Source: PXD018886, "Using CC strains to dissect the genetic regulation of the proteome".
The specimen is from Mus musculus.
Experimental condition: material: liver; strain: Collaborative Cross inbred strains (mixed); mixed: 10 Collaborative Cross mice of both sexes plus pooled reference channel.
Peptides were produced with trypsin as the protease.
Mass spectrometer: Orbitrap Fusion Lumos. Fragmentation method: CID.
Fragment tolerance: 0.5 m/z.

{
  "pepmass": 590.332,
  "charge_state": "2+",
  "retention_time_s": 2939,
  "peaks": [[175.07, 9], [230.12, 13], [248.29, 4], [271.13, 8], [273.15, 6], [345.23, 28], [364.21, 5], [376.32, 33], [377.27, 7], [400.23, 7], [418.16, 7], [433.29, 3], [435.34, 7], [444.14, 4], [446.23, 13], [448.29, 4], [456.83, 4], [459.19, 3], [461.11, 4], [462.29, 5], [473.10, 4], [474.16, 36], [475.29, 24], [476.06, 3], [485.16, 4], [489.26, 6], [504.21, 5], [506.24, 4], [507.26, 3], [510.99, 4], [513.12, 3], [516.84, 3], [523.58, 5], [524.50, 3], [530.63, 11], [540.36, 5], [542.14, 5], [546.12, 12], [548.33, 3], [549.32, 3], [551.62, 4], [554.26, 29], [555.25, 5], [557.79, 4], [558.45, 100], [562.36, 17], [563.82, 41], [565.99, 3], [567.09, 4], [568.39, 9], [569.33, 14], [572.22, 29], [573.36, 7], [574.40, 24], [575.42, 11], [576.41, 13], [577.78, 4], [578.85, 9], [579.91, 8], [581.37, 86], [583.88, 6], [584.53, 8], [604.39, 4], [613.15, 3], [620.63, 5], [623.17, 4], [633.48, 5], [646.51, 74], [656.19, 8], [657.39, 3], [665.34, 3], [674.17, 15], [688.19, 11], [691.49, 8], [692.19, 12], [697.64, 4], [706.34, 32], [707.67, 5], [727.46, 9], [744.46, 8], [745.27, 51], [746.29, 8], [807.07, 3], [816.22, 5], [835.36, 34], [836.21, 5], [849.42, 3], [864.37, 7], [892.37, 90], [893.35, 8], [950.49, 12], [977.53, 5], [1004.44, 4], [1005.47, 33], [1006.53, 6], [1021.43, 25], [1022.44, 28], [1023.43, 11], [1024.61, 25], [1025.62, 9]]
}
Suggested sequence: (+229.16)-DELSAFIR (0.95)
Modifications: a TMT 6/10/11-plex tag on the N-terminus; Molecular formula: C50[13C]4H87N12[15N]O16; Calculated monoisotopic mass: 1178.6498 Da; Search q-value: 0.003; Taxon: Mus musculus; Neutral mass: 1178.649 Da
What each peak is: 175.07 [y1]; 435.34 [y3]; 506.24 [y4]; 706.34 [y6]; 835.36 [y7]; 345.23 [b1]; 474.16 [b2]; 674.17 [b4]; 745.27 [b5]; 892.37 [b6]; 1005.47 [b7]; 271.13 [y2-NH3]; 569.33 [b3-H2O]; 656.19 [b4-H2O]; 446.23 [a2]; 864.37 [a6]; 581.37 [parent-H2O++]; 746.29 [b5 isotope]; 836.21 [y7 isotope]; 893.35 [b6 isotope]; 1006.53 [b7 isotope]